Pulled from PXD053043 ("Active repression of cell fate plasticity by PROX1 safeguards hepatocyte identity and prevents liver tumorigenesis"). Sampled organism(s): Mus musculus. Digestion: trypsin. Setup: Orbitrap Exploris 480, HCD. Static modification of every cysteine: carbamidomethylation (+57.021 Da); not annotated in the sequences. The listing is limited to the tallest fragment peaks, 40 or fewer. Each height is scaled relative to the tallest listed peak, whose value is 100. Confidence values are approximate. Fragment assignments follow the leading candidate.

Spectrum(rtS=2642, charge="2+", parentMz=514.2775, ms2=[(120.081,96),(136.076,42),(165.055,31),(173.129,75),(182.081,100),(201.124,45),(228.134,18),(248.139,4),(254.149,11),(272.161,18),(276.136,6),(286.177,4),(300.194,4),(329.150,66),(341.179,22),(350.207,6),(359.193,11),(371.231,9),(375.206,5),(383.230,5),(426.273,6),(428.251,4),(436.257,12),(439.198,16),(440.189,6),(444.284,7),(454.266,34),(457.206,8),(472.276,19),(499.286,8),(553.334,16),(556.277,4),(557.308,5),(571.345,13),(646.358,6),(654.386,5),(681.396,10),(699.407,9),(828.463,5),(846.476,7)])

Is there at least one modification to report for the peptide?
No, nothing to report.

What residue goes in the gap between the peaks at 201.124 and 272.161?
The spacing of 71.037 matches alanine (A), whose residue mass is 71.037.

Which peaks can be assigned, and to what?
120.081: immonium F | 136.076: immonium Y | 173.129: a_2 | 182.081: y_1 | 201.124: b_2 | 228.134: internal VQ | 248.139: internal QF-CO | 254.149: b_3-H2O | 272.161: b_3 | 276.136: internal QF | 300.194: internal SIV | 329.150: y_2 | 341.179: b_4-H2O | 359.193: b_4 | 371.231: internal ASIV | 375.206: internal VQF | 428.251: internal SIVQ | 439.198: y_3-H2O | 444.284: a_5 | 454.266: b_5-H2O | 457.206: y_3 | 472.276: b_5 | 553.334: b_6-H2O | 556.277: y_4 | 571.345: b_6 | 681.396: b_7-H2O | 699.407: b_7 | 828.463: b_8-H2O | 846.476: b_8

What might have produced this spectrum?
SLASIVQFY, high

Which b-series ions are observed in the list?
b2, b3, b4, b5, b6, b7 and b8.

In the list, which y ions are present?
y1, y2, y3 and y4.